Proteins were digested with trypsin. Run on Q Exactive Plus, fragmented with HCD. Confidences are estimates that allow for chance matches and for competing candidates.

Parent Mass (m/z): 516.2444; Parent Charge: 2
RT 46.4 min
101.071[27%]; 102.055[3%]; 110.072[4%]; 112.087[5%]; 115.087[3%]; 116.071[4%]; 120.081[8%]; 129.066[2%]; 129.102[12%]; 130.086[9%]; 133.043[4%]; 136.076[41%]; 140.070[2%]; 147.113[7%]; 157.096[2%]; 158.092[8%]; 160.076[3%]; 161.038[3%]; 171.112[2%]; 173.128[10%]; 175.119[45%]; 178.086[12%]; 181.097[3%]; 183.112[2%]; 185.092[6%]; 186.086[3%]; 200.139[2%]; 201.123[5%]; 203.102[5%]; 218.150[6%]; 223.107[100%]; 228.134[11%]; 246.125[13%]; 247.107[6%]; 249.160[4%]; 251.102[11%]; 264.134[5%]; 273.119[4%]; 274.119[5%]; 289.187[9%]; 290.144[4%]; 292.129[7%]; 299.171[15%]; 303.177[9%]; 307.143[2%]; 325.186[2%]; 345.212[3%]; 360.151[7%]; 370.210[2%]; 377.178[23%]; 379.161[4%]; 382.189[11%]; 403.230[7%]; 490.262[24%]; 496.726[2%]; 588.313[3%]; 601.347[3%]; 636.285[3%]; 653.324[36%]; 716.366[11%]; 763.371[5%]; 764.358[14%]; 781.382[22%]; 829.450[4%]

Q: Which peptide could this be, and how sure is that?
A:
1) SYQYISDR (0.99)

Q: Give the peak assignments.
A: {"immonium Q": 101.071, "immonium R-NH3": 112.087, "immonium Y": 136.076, "y1-NH3": 158.092, "int(IS-CO)": 173.128, "y1": 175.119, "int(IS-H2O)": 183.112, "int(IS)": 201.123, "a2": 223.107, "b2": 251.102, "int(YQ-CO)": 264.134, "y2-NH3": 273.119, "y2": 290.144, "int(YQ)": 292.129, "y3-NH3": 360.151, "y3": 377.178, "b3": 379.161, "y6-H2O++": 382.189, "y4": 490.262, "y5": 653.324, "y6-H2O": 763.371, "y6-NH3": 764.358, "y6": 781.382}